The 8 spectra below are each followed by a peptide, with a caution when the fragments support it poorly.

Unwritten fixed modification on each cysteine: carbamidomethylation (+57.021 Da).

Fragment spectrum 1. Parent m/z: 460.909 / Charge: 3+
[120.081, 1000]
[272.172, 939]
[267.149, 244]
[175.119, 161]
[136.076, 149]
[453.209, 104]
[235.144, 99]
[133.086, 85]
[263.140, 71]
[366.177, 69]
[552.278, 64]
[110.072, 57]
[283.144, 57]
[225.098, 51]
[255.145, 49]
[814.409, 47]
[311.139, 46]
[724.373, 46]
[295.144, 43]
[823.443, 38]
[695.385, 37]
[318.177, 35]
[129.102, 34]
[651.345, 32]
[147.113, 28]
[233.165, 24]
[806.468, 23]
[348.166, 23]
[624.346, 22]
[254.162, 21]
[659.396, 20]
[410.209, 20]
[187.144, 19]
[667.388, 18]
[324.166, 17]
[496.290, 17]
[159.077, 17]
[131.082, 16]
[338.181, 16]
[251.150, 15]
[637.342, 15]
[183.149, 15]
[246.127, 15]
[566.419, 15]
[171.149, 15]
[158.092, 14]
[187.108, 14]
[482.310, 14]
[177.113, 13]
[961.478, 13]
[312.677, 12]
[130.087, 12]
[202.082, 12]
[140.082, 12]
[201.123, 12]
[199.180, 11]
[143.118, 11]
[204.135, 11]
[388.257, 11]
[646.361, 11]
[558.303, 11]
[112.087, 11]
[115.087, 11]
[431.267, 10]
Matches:
1) FFYVVSHLDPR selected as M+1	0.99
Cleavages seen: 6 of 10 | Neutral mass: 1379.705 Da (M+1 peak)
Peaks accounted for:
[120.081, 1000] (immonium F)
[272.172, 939] (y2)
[267.149, 244] (a2)
[175.119, 161] (y1)
[136.076, 149] (immonium Y)
[453.209, 104] (int SHLD)
[235.144, 99] (int YV-CO)
[133.086, 85] (?)
[263.140, 71] (int YV)
[366.177, 69] (int HLD)
[552.278, 64] (?)
[110.072, 57] (immonium H)
[283.144, 57] (int FY-CO)
[225.098, 51] (int SH)
[255.145, 49] (y2-NH3)
[814.409, 47] (?)
[311.139, 46] (int FY)
[724.373, 46] (y6)
[295.144, 43] (b2)
[823.443, 38] (y7)
[695.385, 37] (?)
[318.177, 35] (?)
[129.102, 34] (?)
[651.345, 32] (?)
[147.113, 28] (?)
[233.165, 24] (?)
[806.468, 23] (?)
[348.166, 23] (?)
[624.346, 22] (?)
[254.162, 21] (y2-H2O)
[659.396, 20] (?)
[410.209, 20] (int FYV)
[187.144, 19] (?)
[667.388, 18] (?)
[324.166, 17] (int VSH)
[496.290, 17] (?)
[159.077, 17] (?)
[131.082, 16] (?)
[338.181, 16] (int SHL)
[251.150, 15] (int HL)
[637.342, 15] (y5)
[183.149, 15] (?)
[246.127, 15] (?)
[566.419, 15] (?)
[171.149, 15] (?)
[158.092, 14] (y1-NH3)
[187.108, 14] (int VS)
[482.310, 14] (?)
[177.113, 13] (?)
[961.478, 13] (?)
[312.677, 12] (?)
[130.087, 12] (?)
[202.082, 12] (?)
[140.082, 12] (?)
[201.123, 12] (?)
[199.180, 11] (?)
[143.118, 11] (?)
[204.135, 11] (?)
[388.257, 11] (?)
[646.361, 11] (?)
[558.303, 11] (?)
[112.087, 11] (immonium R-NH3)
[115.087, 11] (?)
[431.267, 10] (?)

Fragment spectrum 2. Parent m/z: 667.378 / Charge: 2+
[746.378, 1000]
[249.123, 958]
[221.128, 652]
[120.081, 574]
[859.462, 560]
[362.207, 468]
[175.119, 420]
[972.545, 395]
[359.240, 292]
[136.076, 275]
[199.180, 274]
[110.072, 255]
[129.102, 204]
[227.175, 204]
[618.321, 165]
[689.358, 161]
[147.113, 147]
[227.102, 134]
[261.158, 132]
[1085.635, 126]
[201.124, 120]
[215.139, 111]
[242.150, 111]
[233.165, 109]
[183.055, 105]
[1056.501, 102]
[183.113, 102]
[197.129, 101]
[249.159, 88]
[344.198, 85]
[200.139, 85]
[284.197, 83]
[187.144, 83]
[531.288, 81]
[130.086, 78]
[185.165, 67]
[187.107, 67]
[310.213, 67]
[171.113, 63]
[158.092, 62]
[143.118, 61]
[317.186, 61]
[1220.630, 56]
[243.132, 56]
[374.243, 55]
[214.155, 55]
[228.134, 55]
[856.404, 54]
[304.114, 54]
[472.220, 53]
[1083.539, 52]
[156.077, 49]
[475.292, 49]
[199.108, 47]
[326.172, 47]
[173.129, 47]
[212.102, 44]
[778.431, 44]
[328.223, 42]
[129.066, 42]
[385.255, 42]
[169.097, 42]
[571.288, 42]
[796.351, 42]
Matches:
1) TFILLGASGDLAR	0.99
Cleavages seen: 9 of 12 | Neutral mass: 1332.741 Da | Peptide ends: one end was not made by the enzyme
Peaks accounted for:
[746.378, 1000] (y8)
[249.123, 958] (b2)
[221.128, 652] (a2)
[120.081, 574] (immonium F)
[859.462, 560] (y9)
[362.207, 468] (b3)
[175.119, 420] (y1)
[972.545, 395] (y10)
[359.240, 292] (y3)
[136.076, 275] (?)
[199.180, 274] (int IL-CO)
[110.072, 255] (?)
[129.102, 204] (?)
[227.175, 204] (int IL)
[618.321, 165] (y6)
[689.358, 161] (y7)
[147.113, 147] (?)
[227.102, 134] (?)
[261.158, 132] (int FI)
[1085.635, 126] (y11)
[201.124, 120] (?)
[215.139, 111] (?)
[242.150, 111] (int LGA)
[233.165, 109] (int FI-CO)
[183.055, 105] (?)
[1056.501, 102] (?)
[183.113, 102] (?)
[197.129, 101] (?)
[249.159, 88] (?)
[344.198, 85] (b3-H2O)
[200.139, 85] (?)
[284.197, 83] (int LLG)
[187.144, 83] (?)
[531.288, 81] (y5)
[130.086, 78] (?)
[185.165, 67] (?)
[187.107, 67] (?)
[310.213, 67] (?)
[171.113, 63] (int LG)
[158.092, 62] (y1-NH3)
[143.118, 61] (int LG-CO)
[317.186, 61] (?)
[1220.630, 56] (?)
[243.132, 56] (?)
[374.243, 55] (int FIL)
[214.155, 55] (?)
[228.134, 55] (?)
[856.404, 54] (?)
[304.114, 54] (?)
[472.220, 53] (?)
[1083.539, 52] (?)
[156.077, 49] (?)
[475.292, 49] (b4)
[199.108, 47] (?)
[326.172, 47] (?)
[173.129, 47] (?)
[212.102, 44] (?)
[778.431, 44] (?)
[328.223, 42] (?)
[129.066, 42] (int GA)
[385.255, 42] (?)
[169.097, 42] (?)
[571.288, 42] (?)
[796.351, 42] (?)

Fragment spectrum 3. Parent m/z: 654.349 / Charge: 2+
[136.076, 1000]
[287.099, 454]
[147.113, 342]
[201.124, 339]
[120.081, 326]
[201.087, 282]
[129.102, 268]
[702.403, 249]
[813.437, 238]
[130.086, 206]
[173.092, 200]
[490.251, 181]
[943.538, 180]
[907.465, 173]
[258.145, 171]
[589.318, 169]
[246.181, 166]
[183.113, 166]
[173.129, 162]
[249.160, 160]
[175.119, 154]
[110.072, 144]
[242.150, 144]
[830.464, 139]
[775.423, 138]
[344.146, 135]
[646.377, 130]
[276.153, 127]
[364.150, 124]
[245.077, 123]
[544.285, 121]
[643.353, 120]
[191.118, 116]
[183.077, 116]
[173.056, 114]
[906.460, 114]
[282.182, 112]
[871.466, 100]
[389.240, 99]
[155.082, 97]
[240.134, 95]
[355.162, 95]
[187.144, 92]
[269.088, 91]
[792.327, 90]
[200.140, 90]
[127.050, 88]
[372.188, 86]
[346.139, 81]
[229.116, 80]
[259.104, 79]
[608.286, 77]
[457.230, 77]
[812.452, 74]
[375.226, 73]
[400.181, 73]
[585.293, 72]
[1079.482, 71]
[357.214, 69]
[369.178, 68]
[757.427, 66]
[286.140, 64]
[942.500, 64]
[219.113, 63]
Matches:
1) EAYLQLVDEVK selected as M+1	0.99
Cleavages seen: 9 of 10 | Neutral mass: 1306.683 Da (M+1 peak)
Peaks accounted for:
[136.076, 1000] (immonium Y)
[287.099, 454] (?)
[147.113, 342] (y1)
[201.124, 339] (?)
[120.081, 326] (?)
[201.087, 282] (b2)
[129.102, 268] (y1-H2O)
[702.403, 249] (y6)
[813.437, 238] (y7-NH3)
[130.086, 206] (y1-NH3)
[173.092, 200] (a2)
[490.251, 181] (y4)
[943.538, 180] (y8)
[907.465, 173] (?)
[258.145, 171] (?)
[589.318, 169] (y5)
[246.181, 166] (y2)
[183.113, 166] (?)
[173.129, 162] (?)
[249.160, 160] (?)
[175.119, 154] (?)
[110.072, 144] (?)
[242.150, 144] (?)
[830.464, 139] (y7)
[775.423, 138] (?)
[344.146, 135] (int VDE)
[646.377, 130] (?)
[276.153, 127] (?)
[364.150, 124] (b3)
[245.077, 123] (?)
[544.285, 121] (?)
[643.353, 120] (?)
[191.118, 116] (?)
[183.077, 116] (b2-H2O)
[173.056, 114] (?)
[906.460, 114] (?)
[282.182, 112] (?)
[871.466, 100] (?)
[389.240, 99] (?)
[155.082, 97] (?)
[240.134, 95] (?)
[355.162, 95] (?)
[187.144, 92] (?)
[269.088, 91] (?)
[792.327, 90] (?)
[200.140, 90] (?)
[127.050, 88] (?)
[372.188, 86] (?)
[346.139, 81] (b3-H2O)
[229.116, 80] (?)
[259.104, 79] (?)
[608.286, 77] (?)
[457.230, 77] (int LVDE)
[812.452, 74] (y7-H2O)
[375.226, 73] (y3)
[400.181, 73] (?)
[585.293, 72] (?)
[1079.482, 71] (?)
[357.214, 69] (y3-H2O)
[369.178, 68] (?)
[757.427, 66] (?)
[286.140, 64] (?)
[942.500, 64] (?)
[219.113, 63] (?)

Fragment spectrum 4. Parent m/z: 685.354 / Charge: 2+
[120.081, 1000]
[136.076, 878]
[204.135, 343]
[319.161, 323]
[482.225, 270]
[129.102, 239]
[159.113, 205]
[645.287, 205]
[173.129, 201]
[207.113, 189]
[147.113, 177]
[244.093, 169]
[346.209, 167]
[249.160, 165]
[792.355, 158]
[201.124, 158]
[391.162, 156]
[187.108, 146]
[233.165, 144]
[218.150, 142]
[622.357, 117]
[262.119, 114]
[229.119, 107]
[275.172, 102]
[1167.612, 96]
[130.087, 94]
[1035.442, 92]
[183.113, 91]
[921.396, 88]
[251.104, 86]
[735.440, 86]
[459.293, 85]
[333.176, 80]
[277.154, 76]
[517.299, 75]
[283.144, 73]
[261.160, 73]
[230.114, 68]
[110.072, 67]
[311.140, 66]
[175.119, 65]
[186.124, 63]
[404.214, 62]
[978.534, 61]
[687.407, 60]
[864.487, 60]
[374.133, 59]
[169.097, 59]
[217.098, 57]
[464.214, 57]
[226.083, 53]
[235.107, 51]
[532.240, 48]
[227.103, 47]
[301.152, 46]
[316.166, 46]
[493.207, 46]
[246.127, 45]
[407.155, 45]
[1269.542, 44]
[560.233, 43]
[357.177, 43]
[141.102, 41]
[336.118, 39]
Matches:
1) LYQN[Deamidated]YGILADAK	0.75
2) LYQ[Deamidated]NYGILADAK	0.15
These differ only in where the modification sits.
Neutral mass: 1368.693 Da
Peaks accounted for (best match):
[120.081, 1000] (?)
[136.076, 878] (immonium Y)
[204.135, 343] (?)
[319.161, 323] (?)
[482.225, 270] (?)
[129.102, 239] (y1-H2O)
[159.113, 205] (?)
[645.287, 205] (?)
[173.129, 201] (?)
[207.113, 189] (?)
[147.113, 177] (y1)
[244.093, 169] (?)
[346.209, 167] (?)
[249.160, 165] (a2)
[792.355, 158] (?)
[201.124, 158] (y2-NH3)
[391.162, 156] (?)
[187.108, 146] (?)
[233.165, 144] (?)
[218.150, 142] (y2)
[622.357, 117] (?)
[262.119, 114] (?)
[229.119, 107] (?)
[275.172, 102] (?)
[1167.612, 96] (?)
[130.087, 94] (y1-NH3)
[1035.442, 92] (?)
[183.113, 91] (?)
[921.396, 88] (?)
[251.104, 86] (?)
[735.440, 86] (?)
[459.293, 85] (?)
[333.176, 80] (y3)
[277.154, 76] (b2)
[517.299, 75] (y5)
[283.144, 73] (?)
[261.160, 73] (?)
[230.114, 68] (?)
[110.072, 67] (?)
[311.140, 66] (?)
[175.119, 65] (?)
[186.124, 63] (?)
[404.214, 62] (y4)
[978.534, 61] (?)
[687.407, 60] (y7)
[864.487, 60] (?)
[374.133, 59] (?)
[169.097, 59] (?)
[217.098, 57] (?)
[464.214, 57] (?)
[226.083, 53] (?)
[235.107, 51] (?)
[532.240, 48] (?)
[227.103, 47] (?)
[301.152, 46] (?)
[316.166, 46] (?)
[493.207, 46] (?)
[246.127, 45] (?)
[407.155, 45] (int YQN[Deamidated])
[1269.542, 44] (?)
[560.233, 43] (?)
[357.177, 43] (?)
[141.102, 41] (?)
[336.118, 39] (int N[Deamidated]YG)

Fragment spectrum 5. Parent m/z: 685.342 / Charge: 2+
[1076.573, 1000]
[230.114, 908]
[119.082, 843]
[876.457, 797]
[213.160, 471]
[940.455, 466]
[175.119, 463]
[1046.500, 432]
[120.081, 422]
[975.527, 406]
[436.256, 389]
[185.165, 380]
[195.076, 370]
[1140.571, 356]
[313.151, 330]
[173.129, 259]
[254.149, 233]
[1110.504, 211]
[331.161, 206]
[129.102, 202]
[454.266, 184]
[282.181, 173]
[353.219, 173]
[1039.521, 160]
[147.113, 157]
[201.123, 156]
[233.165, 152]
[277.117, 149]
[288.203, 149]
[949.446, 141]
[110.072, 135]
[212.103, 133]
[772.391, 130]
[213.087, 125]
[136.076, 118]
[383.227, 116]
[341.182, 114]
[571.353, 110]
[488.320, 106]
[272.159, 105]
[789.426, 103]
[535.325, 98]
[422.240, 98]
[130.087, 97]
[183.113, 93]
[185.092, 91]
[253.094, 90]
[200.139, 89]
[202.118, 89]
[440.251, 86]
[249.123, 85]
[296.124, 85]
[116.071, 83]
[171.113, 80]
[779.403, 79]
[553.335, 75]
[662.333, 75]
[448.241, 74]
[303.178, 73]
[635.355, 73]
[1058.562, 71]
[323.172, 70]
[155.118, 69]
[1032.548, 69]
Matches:
1) TQTVSW[Dioxidation]M[Oxidation]SILR	0.90
Cleavages seen: 7 of 10 | Neutral mass: 1368.669 Da
Peaks accounted for:
[1076.573, 1000] (y9-CH4SO)
[230.114, 908] (b2)
[119.082, 843] (?)
[876.457, 797] (y7-CH4SO)
[213.160, 471] (?)
[940.455, 466] (y7)
[175.119, 463] (y1)
[1046.500, 432] (?)
[120.081, 422] (?)
[975.527, 406] (y8-CH4SO)
[436.256, 389] (?)
[185.165, 380] (?)
[195.076, 370] (?)
[1140.571, 356] (y9)
[313.151, 330] (b3-H2O)
[173.129, 259] (?)
[254.149, 233] (?)
[1110.504, 211] (?)
[331.161, 206] (b3)
[129.102, 202] (?)
[454.266, 184] (?)
[282.181, 173] (?)
[353.219, 173] (?)
[1039.521, 160] (y8)
[147.113, 157] (?)
[201.123, 156] (?)
[233.165, 152] (?)
[277.117, 149] (?)
[288.203, 149] (y2)
[949.446, 141] (?)
[110.072, 135] (?)
[212.103, 133] (b2-H2O)
[772.391, 130] (?)
[213.087, 125] (b2-NH3)
[136.076, 118] (?)
[383.227, 116] (?)
[341.182, 114] (?)
[571.353, 110] (y5-CH4SO)
[488.320, 106] (y4)
[272.159, 105] (?)
[789.426, 103] (y6-CH4SO)
[535.325, 98] (?)
[422.240, 98] (?)
[130.087, 97] (?)
[183.113, 93] (?)
[185.092, 91] (?)
[253.094, 90] (?)
[200.139, 89] (?)
[202.118, 89] (a2)
[440.251, 86] (?)
[249.123, 85] (?)
[296.124, 85] (?)
[116.071, 83] (?)
[171.113, 80] (?)
[779.403, 79] (?)
[553.335, 75] (?)
[662.333, 75] (?)
[448.241, 74] (?)
[303.178, 73] (?)
[635.355, 73] (y5)
[1058.562, 71] (?)
[323.172, 70] (?)
[155.118, 69] (?)
[1032.548, 69] (?)

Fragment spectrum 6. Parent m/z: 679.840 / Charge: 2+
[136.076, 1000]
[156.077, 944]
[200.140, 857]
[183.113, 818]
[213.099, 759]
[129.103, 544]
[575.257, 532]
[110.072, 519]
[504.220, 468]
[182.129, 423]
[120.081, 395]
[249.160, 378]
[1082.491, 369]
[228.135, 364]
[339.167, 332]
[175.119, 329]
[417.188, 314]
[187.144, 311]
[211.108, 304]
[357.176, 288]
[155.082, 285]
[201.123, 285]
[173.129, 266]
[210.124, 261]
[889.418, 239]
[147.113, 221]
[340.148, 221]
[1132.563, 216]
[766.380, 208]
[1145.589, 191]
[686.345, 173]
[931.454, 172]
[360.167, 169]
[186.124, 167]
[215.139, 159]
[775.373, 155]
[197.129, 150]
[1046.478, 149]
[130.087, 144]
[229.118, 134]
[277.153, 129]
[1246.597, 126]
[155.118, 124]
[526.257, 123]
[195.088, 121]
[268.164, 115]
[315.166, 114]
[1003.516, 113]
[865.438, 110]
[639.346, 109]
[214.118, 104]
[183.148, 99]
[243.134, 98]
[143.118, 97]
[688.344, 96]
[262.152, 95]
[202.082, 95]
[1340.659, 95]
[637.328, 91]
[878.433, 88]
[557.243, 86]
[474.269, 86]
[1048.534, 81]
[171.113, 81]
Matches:
1) QVEINSIASGFGH	0.99
Cleavages seen: 11 of 12 | Neutral mass: 1357.665 Da | Peptide ends: one end was not made by the enzyme
Peaks accounted for:
[136.076, 1000] (?)
[156.077, 944] (y1)
[200.140, 857] (a2)
[183.113, 818] (int SI-H2O)
[213.099, 759] (y2)
[129.103, 544] (?)
[575.257, 532] (y6)
[110.072, 519] (immonium H)
[504.220, 468] (y5)
[182.129, 423] (?)
[120.081, 395] (immonium F)
[249.160, 378] (?)
[1082.491, 369] (?)
[228.135, 364] (b2)
[339.167, 332] (b3-H2O)
[175.119, 329] (?)
[417.188, 314] (y4)
[187.144, 311] (?)
[211.108, 304] (b2-NH3)
[357.176, 288] (b3)
[155.082, 285] (?)
[201.123, 285] (int SI)
[173.129, 266] (int SI-CO)
[210.124, 261] (b2-H2O)
[889.418, 239] (y9)
[147.113, 221] (?)
[340.148, 221] (b3-NH3)
[1132.563, 216] (?)
[766.380, 208] (?)
[1145.589, 191] (?)
[686.345, 173] (?)
[931.454, 172] (?)
[360.167, 169] (y3)
[186.124, 167] (?)
[215.139, 159] (int EI-CO)
[775.373, 155] (y8)
[197.129, 150] (?)
[1046.478, 149] (?)
[130.087, 144] (?)
[229.118, 134] (int VE)
[277.153, 129] (?)
[1246.597, 126] (?)
[155.118, 124] (?)
[526.257, 123] (?)
[195.088, 121] (y2-H2O)
[268.164, 115] (?)
[315.166, 114] (int INS)
[1003.516, 113] (?)
[865.438, 110] (?)
[639.346, 109] (?)
[214.118, 104] (?)
[183.148, 99] (?)
[243.134, 98] (int EI)
[143.118, 97] (?)
[688.344, 96] (y7)
[262.152, 95] (?)
[202.082, 95] (int NS)
[1340.659, 95] (?)
[637.328, 91] (?)
[878.433, 88] (?)
[557.243, 86] (y6-H2O)
[474.269, 86] (?)
[1048.534, 81] (?)
[171.113, 81] (?)

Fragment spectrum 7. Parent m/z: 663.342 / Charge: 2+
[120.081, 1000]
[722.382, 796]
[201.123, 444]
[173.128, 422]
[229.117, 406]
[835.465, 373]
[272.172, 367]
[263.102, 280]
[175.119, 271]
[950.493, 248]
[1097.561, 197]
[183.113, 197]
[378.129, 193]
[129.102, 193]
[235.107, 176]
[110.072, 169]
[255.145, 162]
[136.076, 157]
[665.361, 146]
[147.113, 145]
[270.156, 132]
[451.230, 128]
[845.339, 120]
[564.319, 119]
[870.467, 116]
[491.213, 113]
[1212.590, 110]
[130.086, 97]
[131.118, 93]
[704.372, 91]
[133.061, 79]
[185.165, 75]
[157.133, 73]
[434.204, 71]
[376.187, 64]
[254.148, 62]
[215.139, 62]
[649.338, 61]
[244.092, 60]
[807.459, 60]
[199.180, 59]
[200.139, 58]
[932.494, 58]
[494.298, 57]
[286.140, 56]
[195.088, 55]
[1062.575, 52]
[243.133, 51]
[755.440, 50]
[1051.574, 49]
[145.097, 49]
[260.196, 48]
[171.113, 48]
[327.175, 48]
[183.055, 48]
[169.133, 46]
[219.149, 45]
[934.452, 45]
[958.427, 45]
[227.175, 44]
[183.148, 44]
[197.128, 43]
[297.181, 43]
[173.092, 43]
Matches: unassigned
Neutral mass: 1324.669 Da

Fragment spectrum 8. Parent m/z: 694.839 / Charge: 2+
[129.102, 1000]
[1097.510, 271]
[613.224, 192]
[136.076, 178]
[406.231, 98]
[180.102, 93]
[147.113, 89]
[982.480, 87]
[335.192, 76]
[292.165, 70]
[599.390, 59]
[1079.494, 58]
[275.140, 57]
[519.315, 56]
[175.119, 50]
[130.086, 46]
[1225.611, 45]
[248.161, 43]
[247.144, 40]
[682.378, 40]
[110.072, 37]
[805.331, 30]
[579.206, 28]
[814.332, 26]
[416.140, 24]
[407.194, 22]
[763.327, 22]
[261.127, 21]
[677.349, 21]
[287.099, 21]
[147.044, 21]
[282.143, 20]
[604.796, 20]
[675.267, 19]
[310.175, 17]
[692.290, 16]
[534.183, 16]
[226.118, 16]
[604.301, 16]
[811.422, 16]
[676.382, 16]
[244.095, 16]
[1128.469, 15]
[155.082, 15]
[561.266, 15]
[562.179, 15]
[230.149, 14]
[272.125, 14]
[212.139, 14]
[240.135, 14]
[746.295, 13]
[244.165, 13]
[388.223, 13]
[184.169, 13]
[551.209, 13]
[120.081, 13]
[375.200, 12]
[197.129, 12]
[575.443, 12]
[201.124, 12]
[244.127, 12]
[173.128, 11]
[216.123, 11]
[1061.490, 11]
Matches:
1) YKN[Deamidated]GNEYLASTK	0.99
Cleavages seen: 10 of 11 | Neutral mass: 1387.663 Da
Peaks accounted for:
[129.102, 1000] (y1-H2O)
[1097.510, 271] (y10)
[613.224, 192] (?)
[136.076, 178] (immonium Y)
[406.231, 98] (y4)
[180.102, 93] (?)
[147.113, 89] (y1)
[982.480, 87] (y9)
[335.192, 76] (y3)
[292.165, 70] (b2)
[599.390, 59] (?)
[1079.494, 58] (y10-H2O)
[275.140, 57] (b2-NH3)
[519.315, 56] (y5)
[175.119, 50] (?)
[130.086, 46] (y1-NH3)
[1225.611, 45] (y11)
[248.161, 43] (y2)
[247.144, 40] (?)
[682.378, 40] (y6)
[110.072, 37] (?)
[805.331, 30] (?)
[579.206, 28] (?)
[814.332, 26] (?)
[416.140, 24] (int N[Deamidated]GNE)
[407.194, 22] (b3)
[763.327, 22] (?)
[261.127, 21] (?)
[677.349, 21] (?)
[287.099, 21] (int N[Deamidated]GN)
[147.044, 21] (?)
[282.143, 20] (?)
[604.796, 20] (y11-NH3^2)
[675.267, 19] (?)
[310.175, 17] (?)
[692.290, 16] (?)
[534.183, 16] (?)
[226.118, 16] (?)
[604.301, 16] (y11-H2O^2)
[811.422, 16] (y7)
[676.382, 16] (?)
[244.095, 16] (?)
[1128.469, 15] (?)
[155.082, 15] (?)
[561.266, 15] (?)
[562.179, 15] (?)
[230.149, 14] (y2-H2O)
[272.125, 14] (?)
[212.139, 14] (?)
[240.135, 14] (?)
[746.295, 13] (?)
[244.165, 13] (?)
[388.223, 13] (y4-H2O)
[184.169, 13] (?)
[551.209, 13] (?)
[120.081, 13] (?)
[375.200, 12] (?)
[197.129, 12] (?)
[575.443, 12] (?)
[201.124, 12] (?)
[244.127, 12] (?)
[173.128, 11] (?)
[216.123, 11] (?)
[1061.490, 11] (?)

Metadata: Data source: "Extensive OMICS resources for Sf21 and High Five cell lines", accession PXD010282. The study's record names Spodoptera frugiperda and Trichoplusia ni. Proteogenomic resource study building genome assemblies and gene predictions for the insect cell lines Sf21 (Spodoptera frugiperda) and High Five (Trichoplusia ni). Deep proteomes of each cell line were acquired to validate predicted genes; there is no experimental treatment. Cleaved with trypsin. The software merged each recognised isotope cluster into one peak at charge 1.